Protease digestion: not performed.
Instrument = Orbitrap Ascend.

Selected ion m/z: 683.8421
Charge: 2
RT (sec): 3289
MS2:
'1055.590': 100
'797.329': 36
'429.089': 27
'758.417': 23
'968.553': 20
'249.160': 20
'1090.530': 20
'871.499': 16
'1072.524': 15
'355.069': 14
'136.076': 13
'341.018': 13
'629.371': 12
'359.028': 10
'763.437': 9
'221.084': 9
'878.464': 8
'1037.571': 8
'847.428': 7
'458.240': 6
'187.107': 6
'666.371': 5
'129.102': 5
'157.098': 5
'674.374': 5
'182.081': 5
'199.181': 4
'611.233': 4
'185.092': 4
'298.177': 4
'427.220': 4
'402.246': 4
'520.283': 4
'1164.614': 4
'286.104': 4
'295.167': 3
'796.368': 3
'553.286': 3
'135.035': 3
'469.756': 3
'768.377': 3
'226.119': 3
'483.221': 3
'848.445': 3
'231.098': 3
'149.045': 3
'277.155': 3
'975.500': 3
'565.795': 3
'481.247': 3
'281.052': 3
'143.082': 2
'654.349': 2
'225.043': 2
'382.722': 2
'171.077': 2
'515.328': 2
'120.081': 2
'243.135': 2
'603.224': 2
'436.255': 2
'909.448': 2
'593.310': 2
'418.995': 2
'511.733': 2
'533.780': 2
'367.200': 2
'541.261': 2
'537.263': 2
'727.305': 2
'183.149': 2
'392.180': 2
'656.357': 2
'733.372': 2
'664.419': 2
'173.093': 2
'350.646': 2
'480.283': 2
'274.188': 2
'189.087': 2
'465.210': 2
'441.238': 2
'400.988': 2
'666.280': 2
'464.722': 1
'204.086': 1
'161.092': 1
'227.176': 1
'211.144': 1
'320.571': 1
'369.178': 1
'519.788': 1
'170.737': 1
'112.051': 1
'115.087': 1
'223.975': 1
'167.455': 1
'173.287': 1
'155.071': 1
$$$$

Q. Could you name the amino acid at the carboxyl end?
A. Y, tyrosine.

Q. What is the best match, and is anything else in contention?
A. YIDQGRNPQLY
Confidence in the match: 99%

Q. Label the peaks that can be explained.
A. 136.076 [immonium Y], 182.081 [y(1)], 249.160 [a(2)], 277.155 [b(2)], 295.167 [y(2)], 392.180 [b(3)], 520.283 [y(4)], 537.263 [y(9)-NH3 2+], 593.310 [b(10) 2+], 733.372 [b(6)], 847.428 [y(7)], 975.500 [y(8)], 1072.524 [b(9)], 1090.530 [y(9)]

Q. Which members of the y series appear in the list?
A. y1, y2, y4, y7, y8 and y9.